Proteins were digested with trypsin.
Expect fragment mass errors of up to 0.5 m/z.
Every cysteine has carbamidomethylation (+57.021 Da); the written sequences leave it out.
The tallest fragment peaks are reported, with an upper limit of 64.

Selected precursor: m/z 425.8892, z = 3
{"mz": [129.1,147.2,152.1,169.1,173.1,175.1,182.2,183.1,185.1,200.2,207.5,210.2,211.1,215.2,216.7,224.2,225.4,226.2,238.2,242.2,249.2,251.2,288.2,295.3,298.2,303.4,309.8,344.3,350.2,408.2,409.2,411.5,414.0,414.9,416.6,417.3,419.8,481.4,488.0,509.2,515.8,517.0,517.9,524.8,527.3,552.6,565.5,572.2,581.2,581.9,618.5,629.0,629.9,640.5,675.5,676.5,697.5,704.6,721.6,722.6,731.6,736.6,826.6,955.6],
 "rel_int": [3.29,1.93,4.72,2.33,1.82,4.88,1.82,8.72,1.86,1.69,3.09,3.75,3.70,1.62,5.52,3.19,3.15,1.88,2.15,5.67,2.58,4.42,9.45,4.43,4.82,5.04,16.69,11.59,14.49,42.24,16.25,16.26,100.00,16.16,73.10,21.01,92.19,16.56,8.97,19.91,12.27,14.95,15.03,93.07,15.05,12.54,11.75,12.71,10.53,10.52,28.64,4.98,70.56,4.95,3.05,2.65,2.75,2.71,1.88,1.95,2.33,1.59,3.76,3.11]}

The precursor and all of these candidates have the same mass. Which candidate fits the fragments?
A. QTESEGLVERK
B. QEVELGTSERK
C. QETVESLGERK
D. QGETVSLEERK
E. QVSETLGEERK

Best fit: E
Matched b and y ion counts: 5 for A, 5 for B, 6 for C, 7 for D and 11 for E.

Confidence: confident
Ions assigned: y1-18 at 129.1, y2^2 at 152.1, b2-18 at 210.2, y3^2 at 216.7, b3-17 at 298.2, y2 at 303.4, y5^2 at 309.8, y9^3 at 350.2, b8-18^2 at 414.0, y7^2 at 416.6, precursor-18^3 at 419.8, y8^2 at 481.4, y9-18^2 at 515.8, y9^2 at 524.8, b5-18 at 527.3, b10^2 or y10-18^2 at 565.5, y5 at 618.5, y6 at 731.6